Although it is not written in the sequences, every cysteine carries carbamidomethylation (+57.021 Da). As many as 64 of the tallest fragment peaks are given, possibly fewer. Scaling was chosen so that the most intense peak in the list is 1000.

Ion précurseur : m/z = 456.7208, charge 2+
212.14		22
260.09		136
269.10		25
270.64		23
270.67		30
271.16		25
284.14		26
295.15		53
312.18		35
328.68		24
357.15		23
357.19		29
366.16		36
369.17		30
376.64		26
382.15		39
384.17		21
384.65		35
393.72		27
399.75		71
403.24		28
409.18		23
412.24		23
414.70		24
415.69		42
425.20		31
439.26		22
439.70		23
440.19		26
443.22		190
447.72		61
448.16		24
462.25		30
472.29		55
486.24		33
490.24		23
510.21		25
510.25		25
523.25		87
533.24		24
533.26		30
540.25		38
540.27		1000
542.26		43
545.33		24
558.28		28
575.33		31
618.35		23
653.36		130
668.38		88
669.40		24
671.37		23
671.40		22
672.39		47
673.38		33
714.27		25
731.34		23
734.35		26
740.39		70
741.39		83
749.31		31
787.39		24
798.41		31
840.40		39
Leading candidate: DGSLPMHR 98%
Elemental formula: C37H61N13O12S; Monoisotopic mass: 911.4283 Da; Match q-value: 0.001; Order not fixed by the main ion series: D1-G2, H7-R8
Identified fragments:
312.18: y2
443.22: y3
540.27: y4
270.64: y4++
653.36: y5
740.39: y6
260.09: b3
295.15: y2-NH3
523.25: y4-NH3
447.72: precursor-H2O++
366.16: int(PMH)

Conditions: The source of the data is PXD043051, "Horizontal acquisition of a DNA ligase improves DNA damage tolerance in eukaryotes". In terms of species, the sample is from Adineta vaga. Recorded for this sample: material: whole animal soluble protein extract. The digesting enzyme was trypsin. The mass spectrometer used for acquisition was timsTOF Pro.